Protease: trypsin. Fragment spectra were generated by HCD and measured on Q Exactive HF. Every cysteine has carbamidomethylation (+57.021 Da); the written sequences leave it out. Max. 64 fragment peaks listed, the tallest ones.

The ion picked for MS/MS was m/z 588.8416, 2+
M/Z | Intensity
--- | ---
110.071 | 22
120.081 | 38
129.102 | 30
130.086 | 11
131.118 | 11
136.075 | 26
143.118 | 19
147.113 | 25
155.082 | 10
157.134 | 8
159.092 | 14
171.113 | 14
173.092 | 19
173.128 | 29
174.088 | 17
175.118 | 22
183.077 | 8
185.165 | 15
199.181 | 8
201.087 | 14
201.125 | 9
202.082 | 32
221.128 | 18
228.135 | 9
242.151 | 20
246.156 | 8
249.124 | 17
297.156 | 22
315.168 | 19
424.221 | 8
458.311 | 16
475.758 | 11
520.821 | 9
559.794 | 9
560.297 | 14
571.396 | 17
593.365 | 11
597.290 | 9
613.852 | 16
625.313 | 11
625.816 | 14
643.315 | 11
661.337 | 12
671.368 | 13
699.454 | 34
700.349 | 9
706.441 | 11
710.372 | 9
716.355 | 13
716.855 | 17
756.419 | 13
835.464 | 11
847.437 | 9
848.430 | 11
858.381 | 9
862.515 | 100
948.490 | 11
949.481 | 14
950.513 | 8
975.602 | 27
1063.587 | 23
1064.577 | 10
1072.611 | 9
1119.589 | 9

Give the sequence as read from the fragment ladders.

Neutral precursor mass: 1175.669 Da, from m/z 588.8416 at charge 2+.

Series: y; read from: C-terminus; start: water plus a proton (19.018):
y1 175.118: +156.100 = R
y2 246.156: +71.038 = A
y4 458.311: +212.155 = a gap that may be L/I + V (this step gives no order)
y5 571.396: +113.085 = L/I
y6 699.454: +128.058 = Q
y7 862.515: +163.061 = Y
y8 975.602: +113.087 = L/I
Gap between the last y ion and the whole peptide (MH+): 201.07 = a gap that may be N + S (this step gives no order)

Starting from a proton (1.007), the b series reads from the N-terminus:
b2 202.082: +201.075 = a gap that may be N + S (this step gives no order)
b3 315.168: +113.086 = L/I

Sequence with mass gaps: [201.075 Da]LYQL[212.155 Da]AR. L stands for leucine or isoleucine, which have the same mass.

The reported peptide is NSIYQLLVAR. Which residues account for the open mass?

NS weighs 201.075, for the gap of 201.075.
LV weighs 212.152, for the gap of 212.155.
Peptide mass: 1175.666 Da (calculated).

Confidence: secure
Assignments: Y immonium (136.08), a2 (174.09), y1 (175.12), b2 (202.08), y2 (246.16), b3-H2O (297.16), b3 (315.17), y4 (458.31), y5 (571.40), y6 (699.45), y7 (862.52), y8 (975.60)